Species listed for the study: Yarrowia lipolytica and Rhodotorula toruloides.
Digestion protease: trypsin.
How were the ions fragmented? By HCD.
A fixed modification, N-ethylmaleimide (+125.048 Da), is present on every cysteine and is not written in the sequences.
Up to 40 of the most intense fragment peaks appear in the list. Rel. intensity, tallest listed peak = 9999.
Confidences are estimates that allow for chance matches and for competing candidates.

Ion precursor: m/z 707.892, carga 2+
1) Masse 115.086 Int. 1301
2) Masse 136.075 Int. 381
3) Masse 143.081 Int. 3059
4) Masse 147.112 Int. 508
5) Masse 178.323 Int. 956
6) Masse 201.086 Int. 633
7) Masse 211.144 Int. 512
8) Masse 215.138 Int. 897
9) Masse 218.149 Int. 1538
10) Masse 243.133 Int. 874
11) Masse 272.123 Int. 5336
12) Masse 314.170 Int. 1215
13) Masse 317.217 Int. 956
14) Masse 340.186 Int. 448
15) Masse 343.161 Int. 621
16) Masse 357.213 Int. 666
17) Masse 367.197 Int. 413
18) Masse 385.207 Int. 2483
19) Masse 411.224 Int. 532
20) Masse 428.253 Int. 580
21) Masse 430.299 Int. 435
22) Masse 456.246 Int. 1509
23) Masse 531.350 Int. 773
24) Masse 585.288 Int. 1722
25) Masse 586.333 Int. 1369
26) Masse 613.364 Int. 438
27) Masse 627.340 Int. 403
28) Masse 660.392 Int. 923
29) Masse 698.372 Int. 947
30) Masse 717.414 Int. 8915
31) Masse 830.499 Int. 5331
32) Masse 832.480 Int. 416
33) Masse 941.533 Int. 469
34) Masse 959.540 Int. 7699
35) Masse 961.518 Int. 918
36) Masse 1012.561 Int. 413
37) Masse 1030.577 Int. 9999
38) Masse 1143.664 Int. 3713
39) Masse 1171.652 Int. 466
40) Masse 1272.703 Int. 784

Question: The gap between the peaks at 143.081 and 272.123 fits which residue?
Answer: Taking the difference yields 129.042, in agreement with glutamate (E), residue mass 129.043.

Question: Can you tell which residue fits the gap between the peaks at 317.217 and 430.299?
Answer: Difference 113.082, in line with leucine or isoleucine (L/I) (residue mass 113.084).

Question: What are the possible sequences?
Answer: AAELAELGETLVAK (high, 99%)

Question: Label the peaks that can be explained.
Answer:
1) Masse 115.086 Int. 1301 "a2"
2) Masse 136.075 Int. 381 "n/a"
3) Masse 143.081 Int. 3059 "b2"
4) Masse 147.112 Int. 508 "y1"
5) Masse 178.323 Int. 956 "n/a"
6) Masse 201.086 Int. 633 "int. AE"
7) Masse 211.144 Int. 512 "n/a"
8) Masse 215.138 Int. 897 "int. TL"
9) Masse 218.149 Int. 1538 "y2"
10) Masse 243.133 Int. 874 "int. EL"
11) Masse 272.123 Int. 5336 "b3"
12) Masse 314.170 Int. 1215 "int. AEL"
13) Masse 317.217 Int. 956 "y3"
14) Masse 340.186 Int. 448 "n/a"
15) Masse 343.161 Int. 621 "n/a"
16) Masse 357.213 Int. 666 "a4"
17) Masse 367.197 Int. 413 "b4-H2O"
18) Masse 385.207 Int. 2483 "b4"
19) Masse 411.224 Int. 532 "n/a"
20) Masse 428.253 Int. 580 "a5"
21) Masse 430.299 Int. 435 "y4"
22) Masse 456.246 Int. 1509 "b5"
23) Masse 531.350 Int. 773 "y5"
24) Masse 585.288 Int. 1722 "b6"
25) Masse 586.333 Int. 1369 "n/a"
26) Masse 613.364 Int. 438 "n/a"
27) Masse 627.340 Int. 403 "n/a"
28) Masse 660.392 Int. 923 "y6"
29) Masse 698.372 Int. 947 "b7"
30) Masse 717.414 Int. 8915 "y7"
31) Masse 830.499 Int. 5331 "y8"
32) Masse 832.480 Int. 416 "n/a"
33) Masse 941.533 Int. 469 "y9-H2O"
34) Masse 959.540 Int. 7699 "y9"
35) Masse 961.518 Int. 918 "n/a"
36) Masse 1012.561 Int. 413 "y10-H2O"
37) Masse 1030.577 Int. 9999 "y10"
38) Masse 1143.664 Int. 3713 "y11"
39) Masse 1171.652 Int. 466 "n/a"
40) Masse 1272.703 Int. 784 "y12"

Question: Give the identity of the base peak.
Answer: m/z 1030.577 is assigned as y10, that is, the last 10 residues (AELGETLVAK), charge 1+.

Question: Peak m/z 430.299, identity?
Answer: The signal at m/z 430.299 is annotated y4: the last 4 residues (LVAK), charge 1+.